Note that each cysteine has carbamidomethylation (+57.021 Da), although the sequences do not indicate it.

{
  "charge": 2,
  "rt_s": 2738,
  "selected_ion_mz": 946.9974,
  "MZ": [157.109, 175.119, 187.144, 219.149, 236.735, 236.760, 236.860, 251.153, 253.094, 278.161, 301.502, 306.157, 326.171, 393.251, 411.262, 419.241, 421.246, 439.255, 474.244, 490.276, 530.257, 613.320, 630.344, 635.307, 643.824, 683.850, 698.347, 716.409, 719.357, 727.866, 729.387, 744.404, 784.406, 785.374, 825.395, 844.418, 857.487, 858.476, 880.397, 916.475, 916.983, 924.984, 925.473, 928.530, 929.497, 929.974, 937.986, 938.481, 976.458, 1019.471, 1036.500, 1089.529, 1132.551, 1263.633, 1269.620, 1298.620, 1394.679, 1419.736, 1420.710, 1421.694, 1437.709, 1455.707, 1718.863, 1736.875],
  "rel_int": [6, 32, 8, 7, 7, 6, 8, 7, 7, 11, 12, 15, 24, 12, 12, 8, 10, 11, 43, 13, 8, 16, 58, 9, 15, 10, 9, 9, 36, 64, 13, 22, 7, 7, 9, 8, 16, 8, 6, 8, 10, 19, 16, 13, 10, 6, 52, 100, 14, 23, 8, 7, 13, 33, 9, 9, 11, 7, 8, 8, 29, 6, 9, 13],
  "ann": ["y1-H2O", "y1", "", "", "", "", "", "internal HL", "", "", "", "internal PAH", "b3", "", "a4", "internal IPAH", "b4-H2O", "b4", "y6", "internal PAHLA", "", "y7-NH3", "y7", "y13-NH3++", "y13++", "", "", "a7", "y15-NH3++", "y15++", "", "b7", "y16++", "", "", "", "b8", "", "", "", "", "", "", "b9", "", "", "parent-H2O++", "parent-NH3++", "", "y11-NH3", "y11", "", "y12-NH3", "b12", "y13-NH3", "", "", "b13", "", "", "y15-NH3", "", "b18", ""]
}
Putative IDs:
  [Gln->pyro-Glu]-QLTIPAHLAYGDRGAGGGR (prob. 99%)
Modified residues: cyclisation to pyroglutamate on the N-terminus
Theoretical neutral mass: 1891.9653 Da
Precursor mass error: +7.9 ppm
Share of listed intensity explained: 71%
Backbone bonds with an ion: 9 of 18
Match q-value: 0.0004

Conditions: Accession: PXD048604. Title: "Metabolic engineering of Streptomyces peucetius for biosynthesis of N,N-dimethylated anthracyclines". Species: Streptomyces peucetius subsp. caesius. Enzymatic digestion was performed using trypsin. Which instrument and fragmentation? Q Exactive HF and HCD.